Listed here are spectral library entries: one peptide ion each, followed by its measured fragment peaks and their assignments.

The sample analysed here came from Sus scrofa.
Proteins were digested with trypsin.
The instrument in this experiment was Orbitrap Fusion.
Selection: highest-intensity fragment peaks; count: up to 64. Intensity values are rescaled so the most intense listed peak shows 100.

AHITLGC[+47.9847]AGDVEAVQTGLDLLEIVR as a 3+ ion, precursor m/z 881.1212
173.459 18, 173.469 100, 173.507 18,
175.119 13 (y1), 182.075 3, 202.572 3,
209.102 8 (b2), 212.103 4, 253.239 4,
274.188 5 (y2), 300.157 6 (int. VEA), 322.187 11 (b3),
387.273 13 (y3), 405.223 5 (b4-H2O), 412.883 4,
423.233 9 (b4), 480.673 5, 480.759 4,
480.833 5, 494.210 7 (b10 2+), 516.316 24 (y4),
518.311 11 (b5-H2O), 536.323 6 (b5), 543.745 6 (b11 2+),
559.441 5, 593.342 14 (b6), 608.271 8 (b12 2+),
619.860 8 (y11-H2O 2+), 629.396 15 (y5), 636.386 9,
680.227 6, 733.397 7, 742.482 26 (y6),
744.337 8 (b7), 787.375 7 (a8), 797.364 6 (b8-H2O),
815.375 28 (b8), 857.507 34 (y7), 872.395 11 (b9),
970.593 19 (y8), 987.418 20 (b10), 1027.616 67 (y9),
1029.606 6, 1068.490 8 (b11-H2O), 1086.491 16 (b11),
1128.662 65 (y10), 1215.531 14 (b12), 1238.715 15 (y11-H2O),
1239.699 21 (y11-NH3), 1256.722 42 (y11), 1286.569 18 (b13),
1355.747 6, 1385.630 11 (b14)
Certainty: highly likely, 90%